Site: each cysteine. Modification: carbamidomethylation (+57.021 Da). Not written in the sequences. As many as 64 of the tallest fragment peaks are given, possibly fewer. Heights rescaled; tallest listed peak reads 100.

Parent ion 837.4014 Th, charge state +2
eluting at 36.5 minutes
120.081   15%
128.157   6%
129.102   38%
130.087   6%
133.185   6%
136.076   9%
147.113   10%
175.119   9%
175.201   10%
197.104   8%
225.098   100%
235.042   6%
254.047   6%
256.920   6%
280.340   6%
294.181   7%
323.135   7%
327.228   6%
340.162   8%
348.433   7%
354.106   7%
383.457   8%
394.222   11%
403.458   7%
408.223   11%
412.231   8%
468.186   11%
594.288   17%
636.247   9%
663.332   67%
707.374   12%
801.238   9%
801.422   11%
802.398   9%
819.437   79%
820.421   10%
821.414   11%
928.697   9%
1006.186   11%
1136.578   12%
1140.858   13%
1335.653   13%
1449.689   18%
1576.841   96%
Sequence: SHNEANSINLGENFK [firm]
Elemental formula: C70H108N22O26
Calculated mass: 1672.7805 Da
Share of listed intensity explained: 37%
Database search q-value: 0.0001
Residues the ladder does not order: S1-H2, A5-I8, G11-E12
Fragment ions:
m/z 120.081: imm. F
m/z 129.102: y1-H2O
m/z 130.087: y1-NH3
m/z 147.113: y1
m/z 197.104: a2
m/z 225.098: b2
m/z 294.181: y2
m/z 408.223: y3
m/z 468.186: b4
m/z 594.288: y5
m/z 707.374: y6
m/z 821.414: y7
m/z 1335.653: y12
m/z 1449.689: y13

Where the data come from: The sample was obtained from Schistosoma mansoni. Sample details: material: esophageal fragment; time: adult, 45 days after mouse infection. The protease used was trypsin.